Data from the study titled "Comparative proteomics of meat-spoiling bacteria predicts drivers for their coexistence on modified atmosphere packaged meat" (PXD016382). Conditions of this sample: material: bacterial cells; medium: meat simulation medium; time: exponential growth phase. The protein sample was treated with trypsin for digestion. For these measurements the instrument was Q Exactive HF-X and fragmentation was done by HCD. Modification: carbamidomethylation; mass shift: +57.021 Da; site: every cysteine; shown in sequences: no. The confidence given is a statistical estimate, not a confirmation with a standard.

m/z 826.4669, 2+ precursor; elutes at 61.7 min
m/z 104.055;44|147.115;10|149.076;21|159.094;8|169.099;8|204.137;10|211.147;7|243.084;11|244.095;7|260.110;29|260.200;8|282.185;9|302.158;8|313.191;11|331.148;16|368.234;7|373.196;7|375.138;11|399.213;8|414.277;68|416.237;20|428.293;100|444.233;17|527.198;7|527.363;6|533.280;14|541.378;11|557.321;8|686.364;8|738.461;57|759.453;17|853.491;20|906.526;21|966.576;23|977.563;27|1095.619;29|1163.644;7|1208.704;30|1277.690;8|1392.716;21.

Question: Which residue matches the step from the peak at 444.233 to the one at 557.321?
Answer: Gap 113.088: leucine or isoleucine (L/I), residue mass 113.084.

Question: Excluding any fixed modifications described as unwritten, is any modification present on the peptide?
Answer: No, none to report.

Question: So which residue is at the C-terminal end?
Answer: Residue: lysine (K).

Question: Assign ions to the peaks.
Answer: 147.115 y1 +K, 204.137 y2 +G, 414.277 y4 +PL, 527.363 y5 +L, 738.461 y7 +PN, 853.491 y8 +D, 966.576 y9 +L, 1095.619 y10 +E, 1208.704 y11 +L, 331.148 b4, 444.233 b5 +L, 557.321 b6 +L, 686.364 b7 +E, 416.237 a5, 211.147 internal-LP, 260.110 internal-AMG, 302.158 internal-MGL, 373.196 internal-AMGL, 104.055 imm M

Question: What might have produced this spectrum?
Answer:
1. AAMGLLELDPNLPLGK: 99%

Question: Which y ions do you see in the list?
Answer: y1, y2, y4, y5, y7, y8, y9, y10 and y11.

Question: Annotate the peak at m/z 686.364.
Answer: The identity of the m/z 686.364 peak is b7: the first 7 residues (AAMGLLE), charge 1+.